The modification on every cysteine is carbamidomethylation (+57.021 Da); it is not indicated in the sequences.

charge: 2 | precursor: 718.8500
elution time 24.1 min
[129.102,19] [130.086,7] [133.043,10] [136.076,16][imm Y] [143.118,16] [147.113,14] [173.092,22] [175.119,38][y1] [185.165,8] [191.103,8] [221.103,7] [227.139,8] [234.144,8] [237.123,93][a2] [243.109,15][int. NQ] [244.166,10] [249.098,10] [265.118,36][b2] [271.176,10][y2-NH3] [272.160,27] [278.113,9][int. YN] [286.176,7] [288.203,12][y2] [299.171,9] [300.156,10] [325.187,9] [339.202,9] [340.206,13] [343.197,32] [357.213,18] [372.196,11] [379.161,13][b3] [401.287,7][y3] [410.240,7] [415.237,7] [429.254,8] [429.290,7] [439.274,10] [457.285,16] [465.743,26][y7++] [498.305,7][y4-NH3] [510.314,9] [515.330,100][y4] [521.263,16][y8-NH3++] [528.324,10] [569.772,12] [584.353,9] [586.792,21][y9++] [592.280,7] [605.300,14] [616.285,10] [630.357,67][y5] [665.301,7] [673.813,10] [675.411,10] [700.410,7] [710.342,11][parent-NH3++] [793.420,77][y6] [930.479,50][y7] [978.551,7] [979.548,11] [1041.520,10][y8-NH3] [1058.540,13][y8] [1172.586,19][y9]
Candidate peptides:
* TYNQHYN[Deamidated]NLLR [firm, 98%]
Mods: deamidation on N7
Elemental formula: C63H93N19O20
Precursor error: +0.7 ppm
Intensity explained: 59%
Cleavages seen: 9 of 10
Protein: Stimulator of interferon genes protein (STING1, Q86WV6)
Organism: Homo sapiens

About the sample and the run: Sample from Homo sapiens. The sample was digested using trypsin. Fragmented by HCD.